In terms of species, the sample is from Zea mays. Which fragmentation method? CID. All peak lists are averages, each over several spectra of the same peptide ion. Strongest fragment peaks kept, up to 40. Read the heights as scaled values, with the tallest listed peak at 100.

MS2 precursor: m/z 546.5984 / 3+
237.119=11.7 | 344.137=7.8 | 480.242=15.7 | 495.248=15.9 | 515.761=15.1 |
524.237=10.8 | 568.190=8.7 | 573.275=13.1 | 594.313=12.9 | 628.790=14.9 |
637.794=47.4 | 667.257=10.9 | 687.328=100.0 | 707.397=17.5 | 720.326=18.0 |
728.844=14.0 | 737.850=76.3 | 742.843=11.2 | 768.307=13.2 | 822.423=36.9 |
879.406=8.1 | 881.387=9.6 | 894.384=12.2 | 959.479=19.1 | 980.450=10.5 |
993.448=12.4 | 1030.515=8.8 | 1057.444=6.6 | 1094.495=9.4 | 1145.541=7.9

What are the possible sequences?
YTVEDAHDIVNYAK, probability 99%

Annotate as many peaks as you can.
* 237.12 = a2
* 344.14 = internal-VED
* 480.24 = y8^2
* 495.25 = y4
* 515.76 = y9^2
* 573.28 = y10^2
* 594.31 = y5
* 628.79 = y11-H2O^2
* 637.79 = y11^2
* 687.33 = y12^2
* 707.40 = y6
* 728.84 = y13-H2O^2
* 737.85 = y13^2
* 822.42 = y7
* 959.48 = y8
* 1030.52 = y9
* 1145.54 = y10

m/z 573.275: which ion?
The peak at m/z 573.275 is the ion y10^2, which here means the last 10 residues (DAHDIVNYAK), charge 2+.